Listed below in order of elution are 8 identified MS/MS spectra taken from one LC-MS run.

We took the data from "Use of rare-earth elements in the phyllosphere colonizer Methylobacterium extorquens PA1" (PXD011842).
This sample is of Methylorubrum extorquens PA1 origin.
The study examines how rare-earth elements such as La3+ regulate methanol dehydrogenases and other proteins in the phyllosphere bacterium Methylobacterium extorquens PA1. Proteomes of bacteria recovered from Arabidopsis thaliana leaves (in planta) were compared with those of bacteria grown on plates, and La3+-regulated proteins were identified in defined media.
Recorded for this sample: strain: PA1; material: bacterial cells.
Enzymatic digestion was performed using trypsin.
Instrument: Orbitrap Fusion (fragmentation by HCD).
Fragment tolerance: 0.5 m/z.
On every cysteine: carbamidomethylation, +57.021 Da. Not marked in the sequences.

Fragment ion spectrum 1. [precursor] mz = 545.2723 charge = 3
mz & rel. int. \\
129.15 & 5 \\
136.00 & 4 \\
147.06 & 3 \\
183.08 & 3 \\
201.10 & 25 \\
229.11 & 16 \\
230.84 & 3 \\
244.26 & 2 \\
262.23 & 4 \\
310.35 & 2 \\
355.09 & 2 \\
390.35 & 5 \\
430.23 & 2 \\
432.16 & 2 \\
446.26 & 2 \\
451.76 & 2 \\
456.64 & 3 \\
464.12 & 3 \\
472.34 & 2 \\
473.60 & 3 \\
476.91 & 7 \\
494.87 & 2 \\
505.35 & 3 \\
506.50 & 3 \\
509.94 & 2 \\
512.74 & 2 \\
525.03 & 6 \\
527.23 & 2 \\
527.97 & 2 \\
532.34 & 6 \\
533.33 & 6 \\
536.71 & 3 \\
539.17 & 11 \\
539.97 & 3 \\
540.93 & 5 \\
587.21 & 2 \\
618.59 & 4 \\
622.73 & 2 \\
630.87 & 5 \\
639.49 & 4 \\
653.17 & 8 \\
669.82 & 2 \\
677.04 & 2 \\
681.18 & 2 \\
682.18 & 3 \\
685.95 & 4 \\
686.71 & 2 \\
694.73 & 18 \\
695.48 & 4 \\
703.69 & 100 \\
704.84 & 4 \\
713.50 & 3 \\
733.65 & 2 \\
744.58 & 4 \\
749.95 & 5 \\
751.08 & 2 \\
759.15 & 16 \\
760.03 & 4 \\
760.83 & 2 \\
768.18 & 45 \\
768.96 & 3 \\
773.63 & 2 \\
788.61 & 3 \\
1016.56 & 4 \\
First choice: VETTREGQDLDKDK 99%
Mods: none
Monoisotopic mass: 1632.7955 Da
Precursor error: -0.3 ppm
Share of listed intensity explained: 60%
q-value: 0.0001
Order taken from the database: T4-D9
Ion assignments:
129.15 y1-H2O
201.10 a2
229.11 b2
262.23 y2
390.35 y3
505.35 y4
653.17 y11^2+
694.73 y12-H2O^2+ or y12-NH3^2+
703.69 y12^2+
744.58 b13^2+
759.15 y13-H2O^2+
768.18 y13^2+
1016.56 b9

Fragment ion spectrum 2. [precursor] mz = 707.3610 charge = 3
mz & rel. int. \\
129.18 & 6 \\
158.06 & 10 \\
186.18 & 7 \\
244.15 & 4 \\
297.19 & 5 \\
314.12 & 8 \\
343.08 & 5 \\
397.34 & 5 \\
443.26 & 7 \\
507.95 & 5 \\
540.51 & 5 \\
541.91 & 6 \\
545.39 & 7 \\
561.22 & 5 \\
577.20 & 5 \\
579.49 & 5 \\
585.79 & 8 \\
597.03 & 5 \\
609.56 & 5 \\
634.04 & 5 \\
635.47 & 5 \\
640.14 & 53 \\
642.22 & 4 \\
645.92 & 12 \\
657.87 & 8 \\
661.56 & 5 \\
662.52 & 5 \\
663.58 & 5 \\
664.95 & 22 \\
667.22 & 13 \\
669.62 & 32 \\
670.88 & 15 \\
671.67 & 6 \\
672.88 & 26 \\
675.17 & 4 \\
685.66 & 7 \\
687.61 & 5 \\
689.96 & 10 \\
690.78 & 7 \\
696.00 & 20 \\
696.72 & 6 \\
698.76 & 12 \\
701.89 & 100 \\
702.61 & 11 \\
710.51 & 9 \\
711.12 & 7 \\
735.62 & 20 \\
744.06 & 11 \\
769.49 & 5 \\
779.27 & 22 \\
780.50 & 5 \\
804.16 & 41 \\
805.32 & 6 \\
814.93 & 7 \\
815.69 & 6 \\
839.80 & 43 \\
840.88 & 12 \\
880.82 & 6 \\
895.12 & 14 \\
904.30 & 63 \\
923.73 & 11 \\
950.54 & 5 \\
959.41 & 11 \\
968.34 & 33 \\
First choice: NAQEAHEAVRPTDMGRLPK 99%
Mods: none
Monoisotopic mass: 2119.0593 Da
Precursor error: +0.9 ppm
Share of listed intensity explained: 41%
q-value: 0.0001
Order taken from the database: P11-D13, M14-L17, P18-K19
Ion assignments:
129.18 y1-H2O
158.06 a2
186.18 b2
244.15 y2
297.19 b3-NH3
314.12 b3
443.26 b4
507.95 y9^2+
585.79 y10^2+
635.47 y11^2+
645.92 y17^3+
669.62 y18^3+
670.88 y12^2+
710.51 b13^2+
735.62 y13^2+
804.16 y14^2+
839.80 y15^2+
895.12 y16-H2O^2+
904.30 y16^2+
950.54 b9
968.34 y17^2+

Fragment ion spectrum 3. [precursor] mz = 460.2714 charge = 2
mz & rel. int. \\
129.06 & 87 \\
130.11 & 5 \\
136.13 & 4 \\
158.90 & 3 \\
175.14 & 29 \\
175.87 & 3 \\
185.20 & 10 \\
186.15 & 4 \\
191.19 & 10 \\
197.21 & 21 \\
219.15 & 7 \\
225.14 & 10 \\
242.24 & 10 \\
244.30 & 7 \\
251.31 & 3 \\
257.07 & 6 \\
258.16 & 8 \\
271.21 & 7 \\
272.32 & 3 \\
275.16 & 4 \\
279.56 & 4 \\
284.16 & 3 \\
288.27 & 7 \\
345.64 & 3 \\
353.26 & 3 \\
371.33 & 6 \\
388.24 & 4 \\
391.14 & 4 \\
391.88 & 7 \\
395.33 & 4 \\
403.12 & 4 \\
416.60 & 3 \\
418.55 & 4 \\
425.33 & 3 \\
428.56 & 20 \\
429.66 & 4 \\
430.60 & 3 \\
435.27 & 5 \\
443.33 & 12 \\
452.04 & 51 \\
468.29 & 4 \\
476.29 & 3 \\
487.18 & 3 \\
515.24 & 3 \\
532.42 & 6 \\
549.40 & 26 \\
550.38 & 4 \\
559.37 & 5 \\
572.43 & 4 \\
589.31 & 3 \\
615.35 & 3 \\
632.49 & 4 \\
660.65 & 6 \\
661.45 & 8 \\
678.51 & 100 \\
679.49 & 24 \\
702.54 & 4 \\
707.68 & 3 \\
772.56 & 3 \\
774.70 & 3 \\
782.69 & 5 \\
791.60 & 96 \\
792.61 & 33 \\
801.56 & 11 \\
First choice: KLENFIR 99%
Mods: none
Monoisotopic mass: 918.5287 Da
Precursor error: -0.5 ppm
Share of listed intensity explained: 50%
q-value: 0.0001
Order taken from the database: none
Ion assignments:
175.14 y1
225.14 b2-NH3
242.24 b2
271.21 y2-NH3
288.27 y2
353.26 b3-H2O
371.33 b3
435.27 y3
468.29 b4-NH3
549.40 y4
550.38 y4 isotope
615.35 b5-NH3
632.49 b5
661.45 y5-NH3
678.51 y5
679.49 y5 isotope
791.60 y6
792.61 y6 isotope

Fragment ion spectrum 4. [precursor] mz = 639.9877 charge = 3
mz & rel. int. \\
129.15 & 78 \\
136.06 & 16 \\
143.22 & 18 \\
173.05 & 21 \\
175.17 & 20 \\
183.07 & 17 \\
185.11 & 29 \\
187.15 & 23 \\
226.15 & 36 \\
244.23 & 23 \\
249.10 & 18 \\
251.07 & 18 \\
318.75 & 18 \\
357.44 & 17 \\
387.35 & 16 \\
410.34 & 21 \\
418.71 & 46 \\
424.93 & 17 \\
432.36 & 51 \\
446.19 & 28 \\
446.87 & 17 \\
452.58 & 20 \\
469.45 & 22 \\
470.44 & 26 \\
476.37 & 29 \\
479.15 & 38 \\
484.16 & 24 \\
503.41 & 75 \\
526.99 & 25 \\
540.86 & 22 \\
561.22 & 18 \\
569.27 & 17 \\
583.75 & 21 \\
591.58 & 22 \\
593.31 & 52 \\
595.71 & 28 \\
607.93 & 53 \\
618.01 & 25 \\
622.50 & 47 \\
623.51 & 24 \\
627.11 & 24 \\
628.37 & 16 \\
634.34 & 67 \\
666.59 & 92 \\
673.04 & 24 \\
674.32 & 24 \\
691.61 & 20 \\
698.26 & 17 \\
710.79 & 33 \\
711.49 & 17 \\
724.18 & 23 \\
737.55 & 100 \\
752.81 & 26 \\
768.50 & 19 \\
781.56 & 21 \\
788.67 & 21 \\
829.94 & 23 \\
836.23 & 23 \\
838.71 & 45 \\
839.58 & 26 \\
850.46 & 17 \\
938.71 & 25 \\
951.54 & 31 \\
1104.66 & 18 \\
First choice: DKIAAHEAMLTAYAQER 99%
Mods: none
Monoisotopic mass: 1916.9414 Da
Precursor error: -0.1 ppm
Share of listed intensity explained: 39%
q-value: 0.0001
Order taken from the database: D1-K2, E7-M9, Q15-E16
Ion assignments:
136.06 Imm-Y
175.17 y1
244.23 b2
318.75 b6^2+
357.44 b3
418.71 b12^3+ or b8^2+
432.36 y3
476.37 y8^2+
503.41 y4
540.86 b10^2+
591.58 b11^2+
618.01 b12-H2O^2+
627.11 b12^2+
634.34 parent-H2O^3+
666.59 y5
710.79 y12^2+
737.55 y6
781.56 y14^2+
951.54 y8

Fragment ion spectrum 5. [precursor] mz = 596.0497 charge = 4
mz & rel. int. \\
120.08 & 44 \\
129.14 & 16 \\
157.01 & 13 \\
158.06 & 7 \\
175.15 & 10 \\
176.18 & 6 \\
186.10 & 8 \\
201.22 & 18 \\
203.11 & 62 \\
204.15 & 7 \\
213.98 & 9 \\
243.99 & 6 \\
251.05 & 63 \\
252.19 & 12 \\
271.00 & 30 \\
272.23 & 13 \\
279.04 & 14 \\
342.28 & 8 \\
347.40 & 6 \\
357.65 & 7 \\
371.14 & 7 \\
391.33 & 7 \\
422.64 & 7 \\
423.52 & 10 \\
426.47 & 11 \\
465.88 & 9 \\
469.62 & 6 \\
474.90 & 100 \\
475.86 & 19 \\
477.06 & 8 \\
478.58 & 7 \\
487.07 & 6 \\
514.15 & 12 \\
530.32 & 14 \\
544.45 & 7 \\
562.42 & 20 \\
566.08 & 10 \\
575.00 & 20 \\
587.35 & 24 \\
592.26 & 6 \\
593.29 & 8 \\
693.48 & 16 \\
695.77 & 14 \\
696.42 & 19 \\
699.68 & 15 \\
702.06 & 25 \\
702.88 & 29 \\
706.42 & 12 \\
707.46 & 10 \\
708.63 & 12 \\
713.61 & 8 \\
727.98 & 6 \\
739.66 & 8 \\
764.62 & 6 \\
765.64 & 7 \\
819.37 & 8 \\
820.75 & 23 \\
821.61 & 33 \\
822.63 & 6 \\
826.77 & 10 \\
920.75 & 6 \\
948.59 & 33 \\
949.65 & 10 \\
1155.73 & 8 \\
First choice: FMTVRVEQLEAEPSAMMQKR 90%
Mods: none
Monoisotopic mass: 2380.1701 Da
Precursor error: -0.2 ppm
Share of listed intensity explained: 41%
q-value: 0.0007
Order taken from the database: F1-M2, T3-E10, A11-E12, M17-K19
Ion assignments:
120.08 Imm-F
175.15 y1
251.05 a2
279.04 b2
347.40 y5^2+
426.47 y7^2+
474.90 y8^2+
562.42 y4
566.08 y10-H2O^2+
575.00 y10^2+
693.48 y5
702.06 y18^3+
706.42 a6
708.63 b12-H2O^2+
764.62 y6
948.59 y8
949.65 y8 isotope

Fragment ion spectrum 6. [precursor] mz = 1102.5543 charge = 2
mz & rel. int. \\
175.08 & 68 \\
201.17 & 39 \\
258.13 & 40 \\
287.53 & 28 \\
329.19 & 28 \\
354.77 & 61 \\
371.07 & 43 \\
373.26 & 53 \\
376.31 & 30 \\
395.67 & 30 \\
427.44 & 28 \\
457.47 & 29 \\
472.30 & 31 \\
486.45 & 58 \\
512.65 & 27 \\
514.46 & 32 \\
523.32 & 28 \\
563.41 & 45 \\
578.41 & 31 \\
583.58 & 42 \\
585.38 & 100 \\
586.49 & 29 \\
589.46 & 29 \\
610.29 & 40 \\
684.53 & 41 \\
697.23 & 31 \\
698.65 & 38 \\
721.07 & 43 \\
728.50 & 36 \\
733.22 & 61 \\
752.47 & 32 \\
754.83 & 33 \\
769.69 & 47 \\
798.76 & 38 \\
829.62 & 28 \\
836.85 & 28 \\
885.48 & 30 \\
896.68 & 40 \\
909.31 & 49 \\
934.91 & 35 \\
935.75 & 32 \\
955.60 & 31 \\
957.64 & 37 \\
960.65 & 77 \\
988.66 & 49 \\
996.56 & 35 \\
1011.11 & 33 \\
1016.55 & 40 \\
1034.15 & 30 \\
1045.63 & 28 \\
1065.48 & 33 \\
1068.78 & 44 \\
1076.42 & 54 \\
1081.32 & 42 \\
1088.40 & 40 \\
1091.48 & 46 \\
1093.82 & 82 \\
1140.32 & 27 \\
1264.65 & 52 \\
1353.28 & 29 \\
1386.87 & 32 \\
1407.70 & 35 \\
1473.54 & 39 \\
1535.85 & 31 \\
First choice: LVDSAVVLATSGMGPDLQM[Oxidation]QR 98%
Mods: oxidation on M19
Monoisotopic mass: 2203.0977 Da
Precursor error: -1.7 ppm
Share of listed intensity explained: 25%
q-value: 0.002
Order taken from the database: L1-V2, D3-A5, A9-G12, G14-L17, Q18-Q20
Ion assignments:
175.08 y1
486.45 b5
578.41 y4
585.38 b6
586.49 b6 isotope
684.53 b7
885.48 y7-H2O
960.65 y8
996.56 y19^2+
1091.48 y9
1093.82 parent-H2O^2+
1407.70 y13

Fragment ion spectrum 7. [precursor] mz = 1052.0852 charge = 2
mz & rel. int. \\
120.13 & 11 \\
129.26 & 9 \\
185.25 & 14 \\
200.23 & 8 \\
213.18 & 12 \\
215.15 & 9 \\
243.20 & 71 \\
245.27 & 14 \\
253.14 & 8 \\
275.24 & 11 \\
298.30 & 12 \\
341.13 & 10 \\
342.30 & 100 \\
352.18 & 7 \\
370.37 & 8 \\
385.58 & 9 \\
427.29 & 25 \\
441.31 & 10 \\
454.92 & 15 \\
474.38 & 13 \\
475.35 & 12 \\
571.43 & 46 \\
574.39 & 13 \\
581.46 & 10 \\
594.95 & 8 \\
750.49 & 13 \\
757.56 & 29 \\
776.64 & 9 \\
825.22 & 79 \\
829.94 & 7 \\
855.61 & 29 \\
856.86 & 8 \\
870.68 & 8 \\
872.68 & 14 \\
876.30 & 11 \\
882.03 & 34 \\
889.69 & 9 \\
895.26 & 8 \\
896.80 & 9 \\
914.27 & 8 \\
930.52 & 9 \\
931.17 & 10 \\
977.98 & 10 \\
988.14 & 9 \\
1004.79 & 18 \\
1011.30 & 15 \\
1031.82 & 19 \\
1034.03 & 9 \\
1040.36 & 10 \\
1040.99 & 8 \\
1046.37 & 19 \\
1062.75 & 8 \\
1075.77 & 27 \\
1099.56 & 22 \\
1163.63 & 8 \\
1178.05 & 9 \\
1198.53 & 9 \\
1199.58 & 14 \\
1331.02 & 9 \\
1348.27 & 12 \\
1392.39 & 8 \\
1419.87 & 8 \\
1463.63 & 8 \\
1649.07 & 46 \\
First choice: LEVLPSFELADLSDVSIKK 99%
Mods: none
Monoisotopic mass: 2102.1511 Da
Precursor error: +2.3 ppm
Share of listed intensity explained: 46%
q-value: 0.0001
Order taken from the database: L1-E2, P5-E8, L12-D14, V15-I17
Ion assignments:
120.13 Imm-F
215.15 a2
243.20 b2
275.24 y2
342.30 b3
370.37 y3-H2O
427.29 a4
574.39 y5
594.95 y11^2+
776.64 y7 or y14^2+
825.22 y15^2+
872.68 y16-H2O^2+ or y8-NH3
889.69 y8
931.17 y17^2+
1004.79 y9
1075.77 y10
1099.56 b10
1649.07 y15

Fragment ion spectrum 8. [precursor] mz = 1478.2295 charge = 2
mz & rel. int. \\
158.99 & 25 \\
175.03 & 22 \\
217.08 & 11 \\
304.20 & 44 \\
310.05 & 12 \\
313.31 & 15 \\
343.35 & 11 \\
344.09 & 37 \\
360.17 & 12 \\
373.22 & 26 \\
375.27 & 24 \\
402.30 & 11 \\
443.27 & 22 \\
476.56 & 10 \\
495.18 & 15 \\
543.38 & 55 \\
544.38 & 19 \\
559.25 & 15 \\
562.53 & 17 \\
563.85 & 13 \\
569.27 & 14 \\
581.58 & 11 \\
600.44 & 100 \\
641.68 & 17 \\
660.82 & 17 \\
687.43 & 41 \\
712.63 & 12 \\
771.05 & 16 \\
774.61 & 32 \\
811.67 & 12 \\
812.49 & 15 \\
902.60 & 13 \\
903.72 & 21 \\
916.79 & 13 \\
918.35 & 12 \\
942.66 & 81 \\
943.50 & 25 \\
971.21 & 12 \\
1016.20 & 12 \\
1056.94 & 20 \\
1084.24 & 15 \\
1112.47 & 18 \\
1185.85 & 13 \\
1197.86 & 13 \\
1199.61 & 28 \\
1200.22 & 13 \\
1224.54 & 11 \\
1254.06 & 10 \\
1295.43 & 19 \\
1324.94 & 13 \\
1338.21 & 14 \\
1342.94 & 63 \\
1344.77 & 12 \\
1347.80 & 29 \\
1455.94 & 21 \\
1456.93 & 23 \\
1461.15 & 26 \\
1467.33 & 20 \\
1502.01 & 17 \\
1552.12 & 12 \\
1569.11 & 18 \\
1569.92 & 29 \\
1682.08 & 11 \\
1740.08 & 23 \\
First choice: GADWEPFVVTDGLLITGQNPASSGPAAER 99%
Mods: none
Monoisotopic mass: 2954.4410 Da
Precursor error: +1.2 ppm
Share of listed intensity explained: 49%
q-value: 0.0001
Order taken from the database: G1-E5, P6-V8, V9-G12, T16-N19, P20-A21, P25-A26
Ion assignments:
158.99 Imm-W
175.03 y1
304.20 y2
375.27 y3
402.30 a4
543.38 y5
544.38 y5 isotope
559.25 b5
600.44 y6
687.43 y7
774.61 y8
902.60 b8
942.66 y10
943.50 y10 isotope
1199.61 b11-H2O
1342.94 y14
1455.94 y15
1456.93 y15 isotope
1569.11 y16
1682.08 y17